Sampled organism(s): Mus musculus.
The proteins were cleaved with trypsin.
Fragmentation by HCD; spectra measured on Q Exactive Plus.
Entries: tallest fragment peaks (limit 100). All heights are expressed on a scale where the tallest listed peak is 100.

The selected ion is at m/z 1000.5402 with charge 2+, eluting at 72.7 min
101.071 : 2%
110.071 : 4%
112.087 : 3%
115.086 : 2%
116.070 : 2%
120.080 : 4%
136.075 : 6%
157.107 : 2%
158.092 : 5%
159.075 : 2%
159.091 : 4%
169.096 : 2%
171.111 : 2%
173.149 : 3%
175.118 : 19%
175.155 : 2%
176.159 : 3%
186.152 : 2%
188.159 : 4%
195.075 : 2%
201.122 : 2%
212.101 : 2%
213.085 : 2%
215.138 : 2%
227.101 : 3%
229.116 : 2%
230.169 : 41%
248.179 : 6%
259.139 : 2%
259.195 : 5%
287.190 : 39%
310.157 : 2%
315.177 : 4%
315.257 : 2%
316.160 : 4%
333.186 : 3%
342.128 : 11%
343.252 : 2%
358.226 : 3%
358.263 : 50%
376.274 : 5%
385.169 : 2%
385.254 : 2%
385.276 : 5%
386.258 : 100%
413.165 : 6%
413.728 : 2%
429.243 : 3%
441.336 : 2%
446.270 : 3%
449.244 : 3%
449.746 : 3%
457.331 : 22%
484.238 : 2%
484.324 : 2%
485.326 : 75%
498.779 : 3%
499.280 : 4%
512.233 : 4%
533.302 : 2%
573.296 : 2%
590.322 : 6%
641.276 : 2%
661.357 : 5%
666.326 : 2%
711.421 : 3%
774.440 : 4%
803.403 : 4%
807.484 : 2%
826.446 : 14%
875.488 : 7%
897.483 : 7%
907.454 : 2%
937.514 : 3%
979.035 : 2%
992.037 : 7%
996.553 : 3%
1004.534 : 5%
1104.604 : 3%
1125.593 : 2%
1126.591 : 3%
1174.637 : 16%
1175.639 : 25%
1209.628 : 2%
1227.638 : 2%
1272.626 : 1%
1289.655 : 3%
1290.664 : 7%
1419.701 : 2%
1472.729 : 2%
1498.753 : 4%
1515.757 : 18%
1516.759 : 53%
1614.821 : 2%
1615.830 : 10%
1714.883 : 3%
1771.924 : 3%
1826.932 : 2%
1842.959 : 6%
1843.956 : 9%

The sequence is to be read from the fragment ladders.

Precursor m/z 1000.5402 at 2+ works out to 1999.066 Da neutral mass.

y ladder, read from the C-terminal end, beginning with water plus a proton (19.018):
y1 175.118: +156.100 = R
y3 333.186: +158.068 = maybe A + S, or G + T; order not shown
y4 446.270: +113.084 = L/I
y5 533.302: +87.032 = S
y6 590.322: +57.020 = G
y7 661.357: +71.035 = A
y8 774.440: +113.083 = L/I
y9 875.488: +101.048 = T
y10 1004.534: +129.046 = E
y12 1174.637: +170.103 = maybe A + V, or G + L/I; order not shown
y13 1289.655: +115.018 = D
y15 1515.757: +226.102 = maybe E + P; order not shown
y16 1614.821: +99.064 = V
Spacing between the final y ion and MH+: 385.25 = maybe R, or G + V, after taking off the terminal +229.16; order not shown

Reading from the N-terminal end, the b series starts at a proton (1.007):
b1 287.190: +286.183 = G with the terminal +229.16
b2 386.258: +99.068 = V
b3 485.326: +99.068 = V
b5 711.421: +226.095 = maybe E + P; order not shown
b6 826.446: +115.025 = D
b7 897.483: +71.037 = A
b8 996.553: +99.070 = V
b9 1125.593: +129.040 = E

Reading, N- to C-terminus: (+229.16)-GVV(226.095 Da)DAVETLAGSL(158.068 Da)R (unresolved stretches are given as masses). Each L may be isoleucine.

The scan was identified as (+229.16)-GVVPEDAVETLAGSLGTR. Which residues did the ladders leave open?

- PE: calculated 226.095, observed 226.095
- GT: calculated 158.069, observed 158.068
The whole peptide comes to 1999.079 Da, against 1999.066 measured.

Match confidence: 0.99
Identified fragments:
- 112.087: imm(R-NH3)
- 157.107: y1-H2O
- 158.092: y1-NH3
- 159.075: GT internal
- 171.111: AV internal
- 175.118: y1
- 201.122: SL internal
- 215.138: TL internal
- 227.101: PE internal
- 229.116: VE internal
- 230.169: tag ion
- 259.139: y2-NH3
- 259.195: a1
- 287.190: b1
- 315.177: y3-H2O
- 316.160: y3-NH3
- 333.186: y3
- 342.128: PED internal
- 358.263: a2
- 386.258: b2
- 413.165: PEDA internal
- 429.243: y4-NH3
- 446.270: y4
- 457.331: a3
- 485.326: b3
- 512.233: PEDAV internal
- 533.302: y5
- 573.296: y6-NH3
- 590.322: y6
- 641.276: PEDAVE internal
- 661.357: y7
- 711.421: b5
- 774.440: y8
- 826.446: b6
- 875.488: y9
- 897.483: b7
- 992.037: prec-NH3++
- 996.553: b8
- 1004.534: y10
- 1125.593: b9
- 1174.637: y12
- 1272.626: y13-NH3
- 1289.655: y13
- 1515.757: y15
- 1614.821: y16